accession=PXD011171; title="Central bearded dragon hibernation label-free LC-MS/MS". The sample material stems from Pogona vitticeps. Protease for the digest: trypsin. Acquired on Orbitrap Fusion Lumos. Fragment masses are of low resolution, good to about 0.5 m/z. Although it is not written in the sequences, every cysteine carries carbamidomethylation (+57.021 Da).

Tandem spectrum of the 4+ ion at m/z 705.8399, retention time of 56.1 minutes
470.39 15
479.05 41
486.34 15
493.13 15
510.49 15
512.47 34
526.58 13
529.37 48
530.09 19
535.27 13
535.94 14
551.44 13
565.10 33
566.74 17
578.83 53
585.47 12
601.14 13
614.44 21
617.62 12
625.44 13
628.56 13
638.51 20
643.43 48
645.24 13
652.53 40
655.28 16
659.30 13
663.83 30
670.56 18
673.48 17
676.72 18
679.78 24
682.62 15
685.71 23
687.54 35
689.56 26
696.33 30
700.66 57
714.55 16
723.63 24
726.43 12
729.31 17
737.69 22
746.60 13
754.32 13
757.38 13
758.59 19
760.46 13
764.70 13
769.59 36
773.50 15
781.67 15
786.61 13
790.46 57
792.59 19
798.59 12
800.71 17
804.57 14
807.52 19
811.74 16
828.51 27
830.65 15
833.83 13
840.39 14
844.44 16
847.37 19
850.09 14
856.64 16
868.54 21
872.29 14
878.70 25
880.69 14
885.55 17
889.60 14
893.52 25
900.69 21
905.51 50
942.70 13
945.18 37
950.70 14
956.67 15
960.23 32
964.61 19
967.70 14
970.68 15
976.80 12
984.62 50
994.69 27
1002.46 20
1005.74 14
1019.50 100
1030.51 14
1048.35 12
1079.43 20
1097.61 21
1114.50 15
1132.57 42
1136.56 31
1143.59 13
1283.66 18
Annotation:
529.37	b11++
551.44	y4
578.83	b12++
643.43	b18+++ or b13-H2O++
652.53	b13++
655.28	b6
769.59	b15++ or b8
792.59	y6
893.52	y7
900.69	b17++
964.61	b18++
1136.56	y9
1283.66	y10
Call: RRAAAEGGSSNVFSM[Oxidation]FDQTQIQEFK, very high, 98%
Modified residues: oxidation on M15; Molecular formula: C120H186N36O41S; Mass error: +0.3 ppm; Share of listed intensity explained: 18%; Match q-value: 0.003; Protein match: Myosin regulatory light chain 11 (MYL11, A0A6J0V8L8); Residues: 8-32; Residues the ladder does not order: R1-E6, G7-N11, S14-M15, Q20-I21, Q22-K25